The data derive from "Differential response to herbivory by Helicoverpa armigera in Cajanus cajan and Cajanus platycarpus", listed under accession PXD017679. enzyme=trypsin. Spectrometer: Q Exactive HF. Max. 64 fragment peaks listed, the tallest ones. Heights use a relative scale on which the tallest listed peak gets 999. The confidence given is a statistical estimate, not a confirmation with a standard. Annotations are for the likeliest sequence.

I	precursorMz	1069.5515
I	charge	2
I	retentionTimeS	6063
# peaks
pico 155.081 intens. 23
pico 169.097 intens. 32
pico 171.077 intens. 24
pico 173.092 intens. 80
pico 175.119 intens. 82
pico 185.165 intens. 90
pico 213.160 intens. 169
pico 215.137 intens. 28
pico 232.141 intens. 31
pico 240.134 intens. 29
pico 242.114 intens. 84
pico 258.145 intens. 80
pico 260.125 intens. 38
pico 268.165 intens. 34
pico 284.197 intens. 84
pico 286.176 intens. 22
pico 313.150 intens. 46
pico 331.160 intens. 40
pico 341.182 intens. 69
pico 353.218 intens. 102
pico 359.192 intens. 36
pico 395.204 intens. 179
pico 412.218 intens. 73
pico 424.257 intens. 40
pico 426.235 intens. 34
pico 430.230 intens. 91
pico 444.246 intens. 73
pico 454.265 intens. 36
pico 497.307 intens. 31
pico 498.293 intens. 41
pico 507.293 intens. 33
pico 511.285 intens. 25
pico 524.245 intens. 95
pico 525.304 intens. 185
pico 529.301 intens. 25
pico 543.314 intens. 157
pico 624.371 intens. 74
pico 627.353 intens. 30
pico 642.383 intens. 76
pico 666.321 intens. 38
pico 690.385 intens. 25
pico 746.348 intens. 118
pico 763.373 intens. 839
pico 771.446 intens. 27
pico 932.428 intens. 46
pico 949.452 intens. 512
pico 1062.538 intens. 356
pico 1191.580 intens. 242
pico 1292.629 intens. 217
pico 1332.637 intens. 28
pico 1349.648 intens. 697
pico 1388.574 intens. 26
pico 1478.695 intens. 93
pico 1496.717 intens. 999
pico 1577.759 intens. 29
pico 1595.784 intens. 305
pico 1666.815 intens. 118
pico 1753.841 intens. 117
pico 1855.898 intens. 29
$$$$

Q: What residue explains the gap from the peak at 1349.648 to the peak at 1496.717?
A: Gap of 147.069 observed, consistent with residue mass 147.068 for phenylalanine (F).

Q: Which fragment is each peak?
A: 175.12 y1 | 232.14 y2 | 395.20 y3 | 524.25 y4 | 666.32 y6 | 763.37 y7 | 949.45 y8 | 1062.54 y9 | 1191.58 y10 | 1292.63 y11 | 1349.65 y12 | 1496.72 y13 | 1595.78 y14 | 1666.82 y15 | 1753.84 y16 | 213.16 b2 | 284.20 b3 | 543.31 b6 | 642.38 b7 | 746.35 y7-NH3 | 932.43 y8-NH3 | 1478.70 y13-H2O | 454.27 b5-H2O | 525.30 b6-H2O | 624.37 b7-H2O | 771.45 b8-H2O | 185.17 a2 | 155.08 internal AT-H2O | 169.10 internal PA | 173.09 internal AT | 240.13 internal PAA | 242.11 internal ATS-H2O | 258.15 internal SAV | 260.13 internal ATS | 268.17 internal LAT-H2O | 286.18 internal LAT | 331.16 internal ATSA | 359.19 internal TSAV

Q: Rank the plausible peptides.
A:
1. VLATSAVFGTEIWPAAEYGR [0.99]

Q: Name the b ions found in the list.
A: b2, b3, b6 and b7.

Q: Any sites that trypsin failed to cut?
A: None present.